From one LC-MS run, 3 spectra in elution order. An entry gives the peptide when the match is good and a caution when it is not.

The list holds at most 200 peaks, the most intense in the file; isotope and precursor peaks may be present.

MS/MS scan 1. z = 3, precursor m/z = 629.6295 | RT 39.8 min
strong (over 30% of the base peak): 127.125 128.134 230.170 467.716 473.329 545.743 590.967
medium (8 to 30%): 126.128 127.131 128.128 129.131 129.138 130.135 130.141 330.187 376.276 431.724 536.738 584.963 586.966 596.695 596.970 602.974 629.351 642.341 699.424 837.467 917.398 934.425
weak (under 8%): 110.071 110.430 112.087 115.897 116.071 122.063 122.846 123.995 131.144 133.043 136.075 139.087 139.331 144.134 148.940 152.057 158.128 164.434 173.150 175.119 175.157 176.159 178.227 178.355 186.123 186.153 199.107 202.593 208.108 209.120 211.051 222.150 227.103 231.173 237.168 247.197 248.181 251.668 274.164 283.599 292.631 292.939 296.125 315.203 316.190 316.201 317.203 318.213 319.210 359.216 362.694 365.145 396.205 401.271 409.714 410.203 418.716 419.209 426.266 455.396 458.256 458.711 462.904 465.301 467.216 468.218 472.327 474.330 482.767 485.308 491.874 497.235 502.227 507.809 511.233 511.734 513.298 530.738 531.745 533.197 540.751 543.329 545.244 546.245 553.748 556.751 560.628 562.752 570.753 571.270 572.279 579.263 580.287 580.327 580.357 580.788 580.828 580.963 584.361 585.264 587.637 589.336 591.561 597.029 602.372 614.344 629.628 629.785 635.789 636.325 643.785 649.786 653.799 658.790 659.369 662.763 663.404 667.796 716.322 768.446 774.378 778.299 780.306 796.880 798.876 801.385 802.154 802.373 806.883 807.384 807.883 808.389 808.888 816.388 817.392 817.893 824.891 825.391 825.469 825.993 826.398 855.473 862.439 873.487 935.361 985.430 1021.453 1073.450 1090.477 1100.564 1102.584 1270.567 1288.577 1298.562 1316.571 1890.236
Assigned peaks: 112.087 -> R-NH3 immonium, 126.128 -> reporter ion, 127.125 -> reporter ion, 127.131 -> reporter ion, 128.128 -> reporter ion, 128.134 -> reporter ion, 129.131 -> reporter ion, 129.138 -> reporter ion, 130.135 -> reporter ion, 130.141 -> reporter ion, 131.144 -> reporter ion, 133.043 -> C(cam) immonium, 199.107 -> int. PE-CO, 222.150 -> b2++, 227.103 -> int. PE, 230.170 -> cleaved tag, 231.173 -> cleaved tag iso1, 237.168 -> y2++, 330.187 -> b4++, 376.276 -> y1+, 410.203 -> b5++, 426.266 -> b2-NH3+, 458.711 -> b6-H2O++, 467.716 -> b6++, 468.218 -> b6++ iso1, 473.329 -> y2+, 474.330 -> y2+ iso1, 502.227 -> b7-H2O++, 511.233 -> b7++, 511.734 -> b7++ iso1, 513.298 -> b3-NH3+, 545.743 -> b8-H3PO4++, 546.245 -> b8-H3PO4++ iso1, 584.361 -> y3-H2O+, 596.970 -> precursor-H3PO4+++, 602.372 -> y3+, 629.628 -> precursor+++, 642.341 -> b4-NH3+, 658.790 -> b10-H3PO4++, 659.369 -> b4+, 699.424 -> y4+, 768.446 -> y5-H3PO4+, 801.385 -> b5-H2O+, 802.373 -> b5-NH3+, 855.473 -> y6-H3PO4+, 917.398 -> b6-NH3+, 934.425 -> b6+, 1021.453 -> b7+, 1090.477 -> b8-H3PO4+, 1316.571 -> b10-H3PO4+
Potential peptides:
#1 [TMT6plex]-GRSEC[Carbamidomethyl]DSS[Phospho]PEPK[TMT6plex] [likely, 80%]
#2 [TMT6plex]-GRSEC[Carbamidomethyl]DS[Phospho]SPEPK[TMT6plex] [unlikely, 20%]
Neutral mass: 1885.867 Da

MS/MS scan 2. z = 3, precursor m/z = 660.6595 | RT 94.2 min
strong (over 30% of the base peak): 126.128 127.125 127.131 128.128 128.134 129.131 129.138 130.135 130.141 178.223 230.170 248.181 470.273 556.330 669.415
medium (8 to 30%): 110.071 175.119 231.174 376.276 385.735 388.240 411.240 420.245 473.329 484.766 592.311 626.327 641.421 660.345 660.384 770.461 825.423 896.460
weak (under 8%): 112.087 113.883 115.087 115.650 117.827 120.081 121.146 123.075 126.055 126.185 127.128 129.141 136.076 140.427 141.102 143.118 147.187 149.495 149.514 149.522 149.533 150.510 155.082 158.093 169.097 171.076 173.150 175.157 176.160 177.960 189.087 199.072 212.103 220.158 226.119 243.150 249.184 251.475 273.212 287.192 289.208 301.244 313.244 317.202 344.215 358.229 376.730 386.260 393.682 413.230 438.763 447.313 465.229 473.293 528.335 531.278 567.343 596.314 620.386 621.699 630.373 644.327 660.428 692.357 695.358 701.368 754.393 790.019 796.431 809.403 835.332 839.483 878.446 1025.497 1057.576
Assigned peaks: 112.087 -> R-NH3 immonium, 126.128 -> reporter ion, 127.125 -> reporter ion, 127.128 -> reporter ion, 127.131 -> reporter ion, 128.128 -> reporter ion, 128.134 -> reporter ion, 129.131 -> reporter ion, 129.138 -> reporter ion, 129.141 -> reporter ion, 130.135 -> reporter ion, 130.141 -> reporter ion, 158.093 -> y1-NH3+, 175.119 -> y1+, 230.170 -> cleaved tag, 231.174 -> cleaved tag iso1, 287.192 -> b1+, 388.240 -> b2+, 470.273 -> y4+, 528.335 -> a4+, 556.330 -> b4+, 626.327 -> y6-H3PO4+, 641.421 -> a5+, 669.415 -> b5+, 770.461 -> b6+, 825.423 -> y8-H3PO4+, 835.332 -> y7-NH3+, 839.483 -> b7-H2O+, 896.460 -> y9-H3PO4+, 1025.497 -> y10-H3PO4+, 1057.576 -> b9+
Potential peptides:
#1 [TMT6plex]-GTPALTSEAAQSS[Phospho]PPTR [probable, 85%]
#2 [TMT6plex]-GTPALTSEAAQS[Phospho]SPPTR [unlikely, 15%]
Theoretical neutral mass: 1978.9564 Da
Neutral mass: 1978.957 Da

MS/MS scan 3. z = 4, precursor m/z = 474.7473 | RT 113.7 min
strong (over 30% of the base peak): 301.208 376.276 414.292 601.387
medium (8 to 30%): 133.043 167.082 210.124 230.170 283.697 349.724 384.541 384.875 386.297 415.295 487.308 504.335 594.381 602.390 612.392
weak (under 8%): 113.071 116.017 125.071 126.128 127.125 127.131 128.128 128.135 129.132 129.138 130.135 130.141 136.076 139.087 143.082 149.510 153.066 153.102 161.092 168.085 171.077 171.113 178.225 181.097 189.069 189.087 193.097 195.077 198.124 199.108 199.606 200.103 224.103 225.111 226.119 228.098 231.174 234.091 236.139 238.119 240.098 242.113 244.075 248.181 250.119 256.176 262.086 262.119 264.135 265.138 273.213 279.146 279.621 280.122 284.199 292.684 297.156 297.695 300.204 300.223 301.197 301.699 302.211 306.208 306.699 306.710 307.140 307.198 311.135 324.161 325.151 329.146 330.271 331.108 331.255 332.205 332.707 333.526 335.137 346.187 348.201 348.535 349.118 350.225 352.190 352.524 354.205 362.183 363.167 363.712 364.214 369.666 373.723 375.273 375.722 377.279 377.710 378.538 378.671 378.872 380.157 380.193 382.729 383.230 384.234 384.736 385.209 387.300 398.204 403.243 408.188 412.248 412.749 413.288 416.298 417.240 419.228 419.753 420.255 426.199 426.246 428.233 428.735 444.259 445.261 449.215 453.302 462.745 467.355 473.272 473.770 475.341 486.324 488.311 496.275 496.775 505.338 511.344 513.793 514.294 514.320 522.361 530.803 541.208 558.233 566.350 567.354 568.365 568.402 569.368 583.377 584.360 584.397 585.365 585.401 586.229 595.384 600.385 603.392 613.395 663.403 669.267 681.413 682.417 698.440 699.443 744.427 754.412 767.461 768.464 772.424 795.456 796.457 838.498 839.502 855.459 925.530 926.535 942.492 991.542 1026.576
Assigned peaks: 126.128 -> reporter ion, 127.125 -> reporter ion, 127.131 -> reporter ion, 128.128 -> reporter ion, 128.135 -> reporter ion, 129.132 -> reporter ion, 129.138 -> reporter ion, 130.135 -> reporter ion, 130.141 -> reporter ion, 133.043 -> C(cam) immonium, 161.092 -> int. TS-CO, 171.077 -> int. TS-H2O, 171.113 -> int. PT-CO, 181.097 -> int. PT-H2O, 189.087 -> int. TS, 198.124 -> int. PQ-CO, 199.108 -> int. PT, 226.119 -> int. PQ, 230.170 -> cleaved tag, 231.174 -> cleaved tag iso1, 234.091 -> int. TC[Carbamidomethyl]-CO, 244.075 -> int. TC[Carbamidomethyl]-H2O, 262.086 -> int. TC[Carbamidomethyl], 273.213 -> a1+, 292.684 -> y3-NH3++, 301.197 -> y3++, 301.208 -> b1+, 301.699 -> y3++ iso1, 302.211 -> b1+ iso1, 331.108 -> int. C[Carbamidomethyl]TS-H2O, 349.118 -> int. C[Carbamidomethyl]TS, 349.724 -> y4++, 350.225 -> y4++ iso1, 376.276 -> y1+, 377.279 -> y1+ iso1, 384.234 -> y5-H3PO4++, 384.736 -> y5-H3PO4++ iso1, 386.297 -> a2+, 387.300 -> a2+ iso1, 414.292 -> b2+, 415.295 -> b2+ iso1, 416.298 -> b2+ iso2, 419.753 -> y6-H3PO4++, 420.255 -> y6-H3PO4++ iso1, 486.324 -> y2-H2O+, 487.308 -> y2-NH3+, 488.311 -> y2-NH3+ iso1, 504.335 -> y2+, 505.338 -> y2+ iso1, 511.344 -> b3+, 513.793 -> y8-H3PO4++, 514.294 -> y8-H3PO4++ iso1, 583.377 -> y3-H2O+, 584.360 -> y3-NH3+, 584.397 -> a4+, 585.365 -> y3-NH3+ iso1, 585.401 -> a4+ iso1, 594.381 -> b4-H2O+, 595.384 -> b4-H2O+ iso1, 601.387 -> y3+, 602.390 -> y3+ iso1, 603.392 -> y3+ iso2, 612.392 -> b4+, 613.395 -> b4+ iso1, 681.413 -> y4-NH3+, 682.417 -> y4-NH3+ iso1, 698.440 -> y4+, 699.443 -> y4+ iso1, 744.427 -> a5+, 754.412 -> b5-H2O+, 767.461 -> y5-H3PO4+, 768.464 -> y5-H3PO4+ iso1, 772.424 -> b5+, 838.498 -> y6-H3PO4+, 839.502 -> y6-H3PO4+ iso1, 855.459 -> b6-H2O+, 925.530 -> y7-H3PO4+, 926.535 -> y7-H3PO4+ iso1, 942.492 -> b7-H2O+, 1026.576 -> y8-H3PO4+
Potential peptides:
#1 [TMT6plex]-ALPTC[Carbamidomethyl]TSAS[Phospho]PPQK[TMT6plex] [confident, 99%]
Theoretical neutral mass: 1894.9629 Da
Neutral mass: 1894.960 Da

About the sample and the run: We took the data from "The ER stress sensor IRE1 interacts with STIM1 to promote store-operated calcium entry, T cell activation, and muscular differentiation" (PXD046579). Taxon: Mus musculus. The sample: strain: mouse embryonic fibroblasts; material: cells; medium: 25 mM glucose medium; extract: Fe-NTA phosphopeptide enrichment; mixed genotypes: IRE1 knockout and IRE1 knockout with IRE1-HA re-expression. Protein digestion was performed with trypsin. Run on Orbitrap Fusion Lumos, fragmented with HCD.